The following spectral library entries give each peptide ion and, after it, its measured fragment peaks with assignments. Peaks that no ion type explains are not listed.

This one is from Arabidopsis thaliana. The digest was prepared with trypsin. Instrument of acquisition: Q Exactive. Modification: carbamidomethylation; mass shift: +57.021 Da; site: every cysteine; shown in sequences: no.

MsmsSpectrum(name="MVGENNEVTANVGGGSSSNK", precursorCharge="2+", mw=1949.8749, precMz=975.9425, x=[435.219, 522.250, 628.240, 636.297, 693.323, 757.281, 792.386, 906.427, 1078.514, 1177.584, 1306.625, 1534.709, 1720.773], height=[4, 5, 4, 12, 43, 4, 14, 29, 100, 42, 21, 29, 25], assignment=["y4", "y5", "b6-NH3", "y7", "y8", "b7-NH3", "y9", "y10", "y12", "y13", "y14", "y16", "y18"])
ID confidence: 90%

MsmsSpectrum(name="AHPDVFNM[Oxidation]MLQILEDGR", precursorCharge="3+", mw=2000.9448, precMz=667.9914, x=[456.187, 464.705, 476.215, 492.260, 520.253, 530.220, 573.268, 586.766, 589.295, 611.307, 702.375, 720.301, 753.371, 781.365, 813.413, 830.438, 864.405, 911.376, 928.400, 943.523, 995.442, 1031.441, 1042.415, 1057.539, 1059.441, 1074.563, 1108.523, 1172.526, 1221.601, 1236.586, 1271.640, 1300.587], height=[7, 47, 23, 4, 14, 6, 7, 3, 62, 6, 67, 14, 3, 49, 35, 100, 9, 3, 64, 46, 8, 6, 6, 3, 55, 21, 4, 19, 3, 6, 4, 19], assignment=["b8-NH3++", "b8++", "y4", "a5", "b5", "b9++", "PDVFN internal", "b10++", "y5", "y10++", "y6", "PDVFNM[Oxidation] internal", "a7", "b7", "y7-NH3", "y7", "b8-CH4SO", "b8-NH3", "b8", "y8", "b9-CH4SO", "a9", "b9-NH3", "y9-NH3", "b9", "y9", "b10-CH4SO", "b10", "y10", "b11-CH4SO", "y11-CH4SO", "b11"])
ID confidence: 99%

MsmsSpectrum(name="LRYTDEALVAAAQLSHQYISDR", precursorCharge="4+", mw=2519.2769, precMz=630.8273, x=[377.181, 425.211, 459.723, 481.755, 490.262, 503.243, 531.283, 559.786, 615.308, 623.814, 649.332, 653.321, 659.335, 686.339, 694.856, 721.860, 730.373, 750.382, 763.371, 771.401, 778.382, 779.911, 821.413, 831.383, 836.442, 849.411, 934.502, 962.497, 987.465, 1005.477, 1033.566, 1061.564, 1118.564, 1246.617], height=[8, 6, 6, 5, 6, 7, 4, 9, 16, 9, 17, 15, 33, 6, 44, 8, 77, 5, 4, 4, 37, 15, 12, 3, 6, 96, 31, 100, 3, 56, 6, 11, 36, 11], assignment=["y3", "b7++", "y7++", "b8++", "y4", "y8++", "b9++", "y9++", "y10-NH3++", "y10++", "b5", "y5", "y11++", "y12-NH3++", "y12++", "y13-NH3++", "y13++", "a6", "y6-H2O", "y14-NH3++", "b6", "y14++", "a7", "b7-H2O", "y15++", "b7", "b17++", "b8", "y8-H2O", "y8", "a9", "b9", "y9", "y10"])
ID confidence: 99%

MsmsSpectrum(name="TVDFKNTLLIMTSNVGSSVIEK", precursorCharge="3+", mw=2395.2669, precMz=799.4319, x=[575.343, 662.370, 719.400, 806.395, 818.463, 919.492, 932.506, 1019.539, 1032.571, 1120.590, 1145.652, 1251.627], height=[10, 16, 100, 13, 44, 43, 29, 31, 97, 31, 62, 31], assignment=["y5", "y6", "y7", "b7", "y8", "b8", "y9", "y10", "b9", "y11", "b10", "y12"])
ID confidence: 99%